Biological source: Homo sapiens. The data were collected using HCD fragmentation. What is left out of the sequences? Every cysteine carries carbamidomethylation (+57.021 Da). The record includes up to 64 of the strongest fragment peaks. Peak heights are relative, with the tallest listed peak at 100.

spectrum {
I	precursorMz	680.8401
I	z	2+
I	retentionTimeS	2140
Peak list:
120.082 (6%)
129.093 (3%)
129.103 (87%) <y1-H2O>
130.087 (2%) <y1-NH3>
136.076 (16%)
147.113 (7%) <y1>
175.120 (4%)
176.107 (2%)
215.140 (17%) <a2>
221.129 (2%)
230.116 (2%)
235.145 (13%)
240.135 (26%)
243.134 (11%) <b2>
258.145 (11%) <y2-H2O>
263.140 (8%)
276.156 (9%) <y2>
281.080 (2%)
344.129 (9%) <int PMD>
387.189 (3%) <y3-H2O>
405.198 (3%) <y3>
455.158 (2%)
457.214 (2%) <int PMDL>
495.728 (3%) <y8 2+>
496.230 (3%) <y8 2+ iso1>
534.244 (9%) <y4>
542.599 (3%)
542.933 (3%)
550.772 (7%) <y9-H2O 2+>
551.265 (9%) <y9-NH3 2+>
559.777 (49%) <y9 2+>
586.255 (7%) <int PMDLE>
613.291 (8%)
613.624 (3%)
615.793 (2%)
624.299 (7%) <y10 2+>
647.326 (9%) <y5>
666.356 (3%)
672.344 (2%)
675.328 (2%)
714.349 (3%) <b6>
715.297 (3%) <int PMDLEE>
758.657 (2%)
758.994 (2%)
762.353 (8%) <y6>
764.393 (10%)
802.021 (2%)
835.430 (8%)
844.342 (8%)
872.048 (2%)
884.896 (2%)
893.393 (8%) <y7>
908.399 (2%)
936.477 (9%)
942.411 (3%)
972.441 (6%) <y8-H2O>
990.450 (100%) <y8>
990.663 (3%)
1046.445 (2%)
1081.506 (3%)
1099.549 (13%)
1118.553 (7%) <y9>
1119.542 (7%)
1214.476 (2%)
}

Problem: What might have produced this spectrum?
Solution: LEKPMDLEEEK
Assignment confidence: 99%

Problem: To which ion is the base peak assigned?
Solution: The peak at m/z 990.450 comes from y8, that is, the last 8 residues (PMDLEEEK), charge 1+.